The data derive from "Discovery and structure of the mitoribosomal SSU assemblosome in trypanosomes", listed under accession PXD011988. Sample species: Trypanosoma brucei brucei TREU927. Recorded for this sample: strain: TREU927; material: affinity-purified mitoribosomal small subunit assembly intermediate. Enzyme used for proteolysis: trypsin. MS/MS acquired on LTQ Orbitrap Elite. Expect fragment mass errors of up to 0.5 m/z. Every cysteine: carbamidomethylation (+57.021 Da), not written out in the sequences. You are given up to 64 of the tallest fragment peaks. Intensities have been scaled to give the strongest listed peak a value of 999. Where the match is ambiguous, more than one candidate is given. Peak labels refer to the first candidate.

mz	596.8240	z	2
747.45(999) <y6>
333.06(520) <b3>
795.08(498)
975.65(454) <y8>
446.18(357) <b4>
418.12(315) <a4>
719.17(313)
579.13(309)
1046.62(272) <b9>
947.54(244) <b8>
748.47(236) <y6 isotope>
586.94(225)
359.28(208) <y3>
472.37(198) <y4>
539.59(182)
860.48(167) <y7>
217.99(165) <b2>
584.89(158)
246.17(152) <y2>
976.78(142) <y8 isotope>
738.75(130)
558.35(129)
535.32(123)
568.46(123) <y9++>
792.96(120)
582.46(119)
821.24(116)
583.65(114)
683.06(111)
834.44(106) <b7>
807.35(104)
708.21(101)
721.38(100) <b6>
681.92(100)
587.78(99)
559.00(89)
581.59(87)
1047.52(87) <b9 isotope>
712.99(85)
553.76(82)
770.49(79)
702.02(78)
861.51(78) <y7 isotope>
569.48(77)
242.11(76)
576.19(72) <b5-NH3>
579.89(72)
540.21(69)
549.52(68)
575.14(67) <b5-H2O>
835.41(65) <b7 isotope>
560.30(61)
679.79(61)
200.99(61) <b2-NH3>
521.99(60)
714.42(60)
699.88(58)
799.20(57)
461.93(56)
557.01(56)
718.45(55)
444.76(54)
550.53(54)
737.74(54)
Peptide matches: {"GCDIFQIIVK": "99%"}
Modifications: only the fixed ones
Calculated monoisotopic mass: 1191.6322 Da
Intensity explained: 53%
Source protein: Flagellar attachment zone protein 1 conserved domain-containing protein (TB927.1.4310, Q4GYE7)
Protein's organism: Trypanosoma brucei
Measured neutral mass: 1191.633 Da
Order not shown by the fragments: F5-Q6